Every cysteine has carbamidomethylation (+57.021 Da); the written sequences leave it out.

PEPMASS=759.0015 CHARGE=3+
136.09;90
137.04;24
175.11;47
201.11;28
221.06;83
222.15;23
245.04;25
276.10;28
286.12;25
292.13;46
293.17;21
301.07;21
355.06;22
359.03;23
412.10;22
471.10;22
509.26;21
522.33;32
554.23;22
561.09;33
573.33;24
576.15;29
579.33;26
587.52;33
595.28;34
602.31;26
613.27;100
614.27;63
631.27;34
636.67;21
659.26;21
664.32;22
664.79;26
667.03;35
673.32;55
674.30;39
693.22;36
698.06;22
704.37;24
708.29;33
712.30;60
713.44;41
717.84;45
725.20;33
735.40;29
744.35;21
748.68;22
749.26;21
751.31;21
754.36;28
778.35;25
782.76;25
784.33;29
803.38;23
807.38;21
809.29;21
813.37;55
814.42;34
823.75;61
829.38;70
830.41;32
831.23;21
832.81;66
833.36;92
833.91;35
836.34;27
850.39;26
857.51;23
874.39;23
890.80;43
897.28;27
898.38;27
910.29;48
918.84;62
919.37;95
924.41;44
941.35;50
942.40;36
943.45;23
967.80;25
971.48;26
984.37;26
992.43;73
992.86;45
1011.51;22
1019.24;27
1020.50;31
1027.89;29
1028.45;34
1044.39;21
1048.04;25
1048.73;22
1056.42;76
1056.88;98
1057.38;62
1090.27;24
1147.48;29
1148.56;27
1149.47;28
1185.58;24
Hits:
#1 YGAFGDTIQDEDQTVFQYR, carrying a sodium ion in place of a proton (+21.982 Da) at an undetermined site (fairly high, 90%)
From protein: Carbohydrate-selective porin OprB (Tery_1234, Q116J0); Protein's organism: Trichodesmium erythraeum
Explained peaks:
imm Y: 136.09
y1+: 175.11
b2+: 221.06
b3+: 292.13
y4-H2O+: 595.28
y4+: 613.27
y5+ or b7+: 712.30
b14++ or y12++: 782.76
b8-H2O+: 807.38
y6+: 813.37
y6+ isotope: 814.42
y13++: 833.36
y14++: 890.80
y15++: 919.37
y7+: 941.35
y7+ isotope: 942.40
y16++: 992.43
y17++: 1028.45
y18++: 1056.88
y9+: 1185.58

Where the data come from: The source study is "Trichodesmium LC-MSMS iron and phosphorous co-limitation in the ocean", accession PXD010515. Sample organism: Trichodesmium erythraeum IMS101. Conditions of this sample: strain: IMS101. Proteolytic enzyme: trypsin. MS used: Orbitrap Fusion. Low-resolution MS/MS; allow 0.5 m/z on fragment masses.